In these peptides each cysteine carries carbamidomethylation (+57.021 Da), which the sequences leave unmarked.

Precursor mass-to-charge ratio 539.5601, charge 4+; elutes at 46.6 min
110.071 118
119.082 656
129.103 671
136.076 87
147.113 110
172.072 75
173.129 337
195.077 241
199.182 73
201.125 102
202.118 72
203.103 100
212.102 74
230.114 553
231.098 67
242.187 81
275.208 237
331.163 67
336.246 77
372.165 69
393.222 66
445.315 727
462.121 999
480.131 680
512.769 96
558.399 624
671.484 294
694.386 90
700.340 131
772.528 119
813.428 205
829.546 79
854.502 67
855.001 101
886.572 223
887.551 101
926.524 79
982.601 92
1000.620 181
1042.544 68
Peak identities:
147.11	y1 +K
275.21	y2 +K
445.32	y4 +GL
558.40	y5 +L
671.48	y6 +L
336.25	y6++
772.53	y7 +T
829.55	y8 +G
886.57	y9 +G
1000.62	y10 +N
230.11	b2 +TQ
331.16	b3 +T
1042.54	b9
129.10	y1-H2O
982.60	y10-H2O
854.50	y16-H2O++
855.00	y16-NH3++
212.10	b2-H2O
512.77	b9-H2O++
202.12	a2
172.07	internal-NG
173.13	internal-TV-CO
201.13	internal-TV
242.19	internal-LK
372.17	internal-AHY
110.07	immonium H
136.08	immonium Y
Possible identities:
1. TQTVQAHYILNGGTLLGLKK	secure, 99%
Molecular formula: C97H163N27O28
Calculated monoisotopic mass: 2154.2161 Da
Error: -2.2 ppm
Explained intensity: 61%
Taxon: Homo sapiens
Neutral mass: 2154.211 Da
Order not shown by the fragments: T1-Q2, V4-I9, G17-L18

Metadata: This sample is of Homo sapiens origin. Ion dissociation was performed by HCD.